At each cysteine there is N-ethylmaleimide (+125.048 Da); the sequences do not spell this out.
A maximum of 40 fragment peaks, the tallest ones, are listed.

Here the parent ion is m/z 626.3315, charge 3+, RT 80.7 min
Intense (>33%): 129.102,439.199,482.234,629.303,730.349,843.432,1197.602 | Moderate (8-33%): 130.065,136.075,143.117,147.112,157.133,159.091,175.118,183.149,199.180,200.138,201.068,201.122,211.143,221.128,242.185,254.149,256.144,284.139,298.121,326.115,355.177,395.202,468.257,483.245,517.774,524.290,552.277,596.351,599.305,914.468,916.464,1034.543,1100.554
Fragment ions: 175.118 [y1 +R], 395.202 [y3 +YG], 482.234 [y4 +S], 629.303 [y5 +F], 730.349 [y6 +T], 843.432 [y7 +L], 914.468 [y8 +A], 1100.554 [y9 +W], 1197.602 [y10 +P], 599.305 [y10²⁺], 326.115 [b2 +CP], 439.199 [b3 +L], 552.277 [b4 +L], 1034.543 [b8], 517.774 [b8²⁺], 201.068 [a1], 298.121 [a2], 524.290 [a4], 183.149 [PL-CO internal], 211.143 [PL internal], 242.185 [LK internal], 256.144 [PW-CO internal], 284.139 [PW internal], 355.177 [PWA internal], 468.257 [PWAL internal], 136.075 [Imm-Y], 159.091 [Imm-W]
Likeliest peptide: CPLLKPWALTFSYGR, probability 0.99
Precursor error: +1.1 ppm
Intensity explained: 79%
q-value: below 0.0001

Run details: Organism: Rattus norvegicus. Conditions of this sample: material: cardiac mitochondria; treatment: ex vivo ischemia-reperfusion; medium: hyperglycemic Krebs-Henseleit buffer. Digestion enzyme: trypsin. Instrument | Q Exactive HF.